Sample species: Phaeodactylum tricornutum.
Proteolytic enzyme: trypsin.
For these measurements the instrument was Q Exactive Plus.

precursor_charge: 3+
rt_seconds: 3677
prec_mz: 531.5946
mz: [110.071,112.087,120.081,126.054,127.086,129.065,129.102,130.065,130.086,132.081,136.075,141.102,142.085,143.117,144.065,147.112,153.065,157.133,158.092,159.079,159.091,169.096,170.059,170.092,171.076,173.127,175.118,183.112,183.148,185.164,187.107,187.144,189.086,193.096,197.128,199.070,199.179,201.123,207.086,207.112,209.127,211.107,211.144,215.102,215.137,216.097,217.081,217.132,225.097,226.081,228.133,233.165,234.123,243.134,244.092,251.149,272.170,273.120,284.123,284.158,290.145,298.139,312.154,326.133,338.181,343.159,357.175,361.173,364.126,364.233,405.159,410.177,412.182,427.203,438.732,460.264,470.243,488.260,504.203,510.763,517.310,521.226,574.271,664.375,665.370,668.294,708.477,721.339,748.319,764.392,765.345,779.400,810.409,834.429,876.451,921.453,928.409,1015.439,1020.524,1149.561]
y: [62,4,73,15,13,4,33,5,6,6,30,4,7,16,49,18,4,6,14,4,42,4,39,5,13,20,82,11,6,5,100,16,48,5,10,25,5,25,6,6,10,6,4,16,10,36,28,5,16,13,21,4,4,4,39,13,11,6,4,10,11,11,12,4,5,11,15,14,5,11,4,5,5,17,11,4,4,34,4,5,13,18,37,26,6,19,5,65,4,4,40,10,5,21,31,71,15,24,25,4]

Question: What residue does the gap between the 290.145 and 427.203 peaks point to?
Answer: That is a gap of 137.058, so it matches histidine (H) (residue mass 137.059).

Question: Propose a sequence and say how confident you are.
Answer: DTINEVSIFFHDR
Probability: 0.99

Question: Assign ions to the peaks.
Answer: 110.07 [imm H] | 112.09 [imm R-NH3] | 120.08 [imm F] | 158.09 [y1-NH3] | 175.12 [y1] | 189.09 [a2] | 199.07 [b2-H2O] | 217.08 [b2] | 273.12 [y2-NH3] | 290.15 [y2] | 312.15 [b3-H2O] | 343.16 [internal-NEV] | 357.18 [internal-INE] | 361.17 [y5 2+] | 410.18 [y3-NH3] | 427.20 [y3] | 510.76 [y8 2+] | 574.27 [y4] | 721.34 [y5] | 834.43 [y6] | 921.45 [y7] | 1020.52 [y8] | 1149.56 [y9]
Probable co-eluting peptide: DVLLHSYPFC(cam)WR (3+, m/z 531.59): 215.10 [b2] | 521.23 [y3] | 668.29 [y4] | 765.35 [y5] | 928.41 [y6] | 1015.44 [y7]